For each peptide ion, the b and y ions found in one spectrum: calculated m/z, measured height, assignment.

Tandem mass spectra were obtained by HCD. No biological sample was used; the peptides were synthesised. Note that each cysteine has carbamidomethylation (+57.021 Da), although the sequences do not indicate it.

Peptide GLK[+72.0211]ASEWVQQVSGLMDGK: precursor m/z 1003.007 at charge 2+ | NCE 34
147.113 9 y1
171.113 15 b2
204.134 49 y2
319.161 47 y3
371.229 100 b3
442.266 16 b4
450.202 44 y4
529.298 5 b5
536.277 2 b9++
563.286 12 y5
620.307 45 y6
658.341 4 b6
707.339 94 y7
806.408 38 y8
844.420 5 b7
901.443 2 b16++
934.466 19 y9
943.488 7 b8
1062.525 24 y10
1071.547 2 b9
1161.593 27 y11
1347.673 16 y12
1476.715 8 y13
1563.747 12 y14
1634.784 10 y15

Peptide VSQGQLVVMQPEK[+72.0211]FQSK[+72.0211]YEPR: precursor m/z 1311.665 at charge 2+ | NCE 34
175.119 12 y1
272.172 51 y2
315.166 5 b3
372.188 6 b4
401.214 5 y3
500.246 10 b5
564.278 11 y4
613.330 21 b6
712.399 14 b7
764.394 5 y5
811.467 6 b8
851.426 12 y6
979.484 11 y7
1070.566 3 b10
1126.553 12 y8
1326.669 10 y9
1455.711 2 y10
1552.764 100 y11
1680.823 19 y12
1811.863 28 y13
1910.932 20 y14

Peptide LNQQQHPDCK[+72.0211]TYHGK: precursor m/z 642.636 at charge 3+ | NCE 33
204.134 53 y2
228.134 100 b2
341.193 90 y3
605.304 46 y5

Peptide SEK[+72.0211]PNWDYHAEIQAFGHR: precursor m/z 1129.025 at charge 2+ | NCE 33
175.119 100 y1
587.305 23 y5
715.363 31 y6
828.448 32 y7
920.929 91 y15++
957.490 56 y8
1028.527 41 y9
1165.586 51 y10
1328.649 42 y11

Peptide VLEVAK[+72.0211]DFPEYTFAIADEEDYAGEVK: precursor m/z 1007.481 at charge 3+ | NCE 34
147.113 17 y1
213.160 22 b2
246.181 14 y2
342.202 23 b3
414.229 100 b7++
432.245 14 y4
441.271 4 b4
503.282 14 y5
512.308 8 b5
666.346 17 y6
712.424 8 b6
781.373 13 y7
827.451 13 b7
910.415 13 y8
974.519 23 b8
1039.458 11 y9
1097.497 5 y19++
1154.485 31 y10
1200.615 20 b10
1225.522 50 y11
1290.587 17 y22++
1338.606 21 y12
1409.643 16 y13

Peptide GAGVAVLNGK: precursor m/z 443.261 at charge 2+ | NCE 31
129.066 30 b2
147.113 16 y1
186.087 30 b3
204.134 17 y2
285.156 11 b4
301.187 2 y6++
318.177 26 y3
350.721 1 y7++
356.193 9 b5
431.261 17 y4
455.261 3 b6
530.330 36 y5
568.345 2 b7
601.367 100 y6
700.435 6 y7
757.457 25 y8

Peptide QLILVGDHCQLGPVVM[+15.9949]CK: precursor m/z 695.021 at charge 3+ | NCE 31
147.113 23 y1
242.150 100 b2
355.234 9 b3
403.699 4 y7++
438.751 2 b8++
468.318 3 b4
518.766 3 b9++
524.270 3 y9++
553.247 3 y4
567.386 1 b5
639.337 3 b11++
652.316 3 y5
672.815 3 y11++
749.368 1 y6
806.390 18 y7
876.494 5 b8
919.474 6 y8
921.457 17 y16++
1047.533 11 y9
1277.667 1 b11